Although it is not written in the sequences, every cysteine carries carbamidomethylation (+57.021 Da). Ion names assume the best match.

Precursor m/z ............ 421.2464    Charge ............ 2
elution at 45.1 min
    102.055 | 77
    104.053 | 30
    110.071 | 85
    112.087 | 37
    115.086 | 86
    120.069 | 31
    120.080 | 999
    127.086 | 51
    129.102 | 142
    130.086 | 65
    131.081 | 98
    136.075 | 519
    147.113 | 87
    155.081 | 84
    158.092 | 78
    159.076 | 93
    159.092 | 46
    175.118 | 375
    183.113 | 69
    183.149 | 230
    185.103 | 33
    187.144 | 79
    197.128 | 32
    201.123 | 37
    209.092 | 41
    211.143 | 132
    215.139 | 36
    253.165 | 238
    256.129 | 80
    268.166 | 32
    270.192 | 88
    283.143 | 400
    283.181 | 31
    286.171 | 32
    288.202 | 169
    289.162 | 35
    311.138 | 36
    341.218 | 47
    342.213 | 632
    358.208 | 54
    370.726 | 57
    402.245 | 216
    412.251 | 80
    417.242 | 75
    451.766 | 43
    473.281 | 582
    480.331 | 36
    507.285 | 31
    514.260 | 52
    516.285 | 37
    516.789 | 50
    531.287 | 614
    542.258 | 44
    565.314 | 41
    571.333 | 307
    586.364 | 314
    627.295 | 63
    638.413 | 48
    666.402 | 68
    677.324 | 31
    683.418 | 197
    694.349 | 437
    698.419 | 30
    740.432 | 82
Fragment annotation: 112.087 -> immonium R-NH3; 131.081 -> a(2); 158.092 -> y(1)-NH3; 159.076 -> b(2); 175.118 -> y(1); 256.129 -> b(3); 268.166 -> internal GPL; 289.162 -> y(2); 342.213 -> y(6) 2+; 370.726 -> y(7) 2+; 402.245 -> y(3); 412.251 -> internal LALN; 473.281 -> y(4); 586.364 -> y(5); 683.418 -> y(6); 740.432 -> y(7)
Rank 1: TGPLALNR (0.99)
Modified residues: none
Chemical formula: C36H64N12O11
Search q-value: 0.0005
Observed mass: 840.478 Da
Peptide ends: one end was not made by the enzyme
Order not shown by the fragments: none

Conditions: Sample organism: Cricetulus griseus. The sample: strain: CHO-K1 (monoclonal antibody producing); material: cells; medium: SFM-II; treatment: temperature shift to 31 °C. The proteins underwent trypsin digestion. Fragmentation: HCD; instrument: Orbitrap Eclipse.